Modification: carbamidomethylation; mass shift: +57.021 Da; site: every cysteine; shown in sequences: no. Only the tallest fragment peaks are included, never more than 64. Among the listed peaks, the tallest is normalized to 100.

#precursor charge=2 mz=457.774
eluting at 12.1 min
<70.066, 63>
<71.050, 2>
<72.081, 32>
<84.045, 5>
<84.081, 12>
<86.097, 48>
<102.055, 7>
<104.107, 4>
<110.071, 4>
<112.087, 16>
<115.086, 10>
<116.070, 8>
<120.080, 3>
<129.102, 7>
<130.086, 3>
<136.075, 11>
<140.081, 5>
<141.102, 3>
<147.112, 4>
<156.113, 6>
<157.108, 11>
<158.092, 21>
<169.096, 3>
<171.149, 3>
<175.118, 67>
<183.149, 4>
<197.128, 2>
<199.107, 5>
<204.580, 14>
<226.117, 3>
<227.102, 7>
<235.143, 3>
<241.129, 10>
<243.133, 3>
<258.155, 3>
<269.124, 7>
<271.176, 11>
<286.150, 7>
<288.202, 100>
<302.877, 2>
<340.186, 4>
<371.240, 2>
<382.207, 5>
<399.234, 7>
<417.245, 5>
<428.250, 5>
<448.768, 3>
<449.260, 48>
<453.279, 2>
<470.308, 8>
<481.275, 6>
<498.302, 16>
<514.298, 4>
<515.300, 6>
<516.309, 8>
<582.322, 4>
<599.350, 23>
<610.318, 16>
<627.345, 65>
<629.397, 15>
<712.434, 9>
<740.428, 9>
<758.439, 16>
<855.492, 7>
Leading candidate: RELVELR (0.99)
PTMs: none
Chemical formula: C39H71N13O12
Monoisotopic mass: 913.5345 Da
Bonds covered: 6 of 6
Observed mass: 913.533 Da
Residues the ladder does not order: none
Annotated peaks:
imm. V	72.081
imm. E-H2O	84.045
imm. L/I	86.097
imm. E	102.055
imm. R-NH3	112.087
y1-H2O	157.108
y1-NH3	158.092
y1	175.118
int. EL	243.133
a2	258.155
b2-NH3	269.124
y2-NH3	271.176
b2	286.150
y2	288.202
a3	371.240
b3-NH3	382.207
b3	399.234
y3	417.245
p-H2O(2+)	448.768
p-NH3(2+)	449.260
a4	470.308
b4-NH3	481.275
b4	498.302
y4	516.309
a5	599.350
b5-NH3	610.318
b5	627.345
y5	629.397
a6	712.434
b6	740.428
y6	758.439

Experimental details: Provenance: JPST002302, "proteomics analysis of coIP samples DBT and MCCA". The sample is from Mus musculus. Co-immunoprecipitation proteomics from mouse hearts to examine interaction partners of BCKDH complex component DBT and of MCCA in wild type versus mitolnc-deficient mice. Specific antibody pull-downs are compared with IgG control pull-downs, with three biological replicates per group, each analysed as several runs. The sample: treatment: anti-MCCA antibody pull-down. The protease here was trypsin. The instrument was Q Exactive, and the fragmentation method was HCD.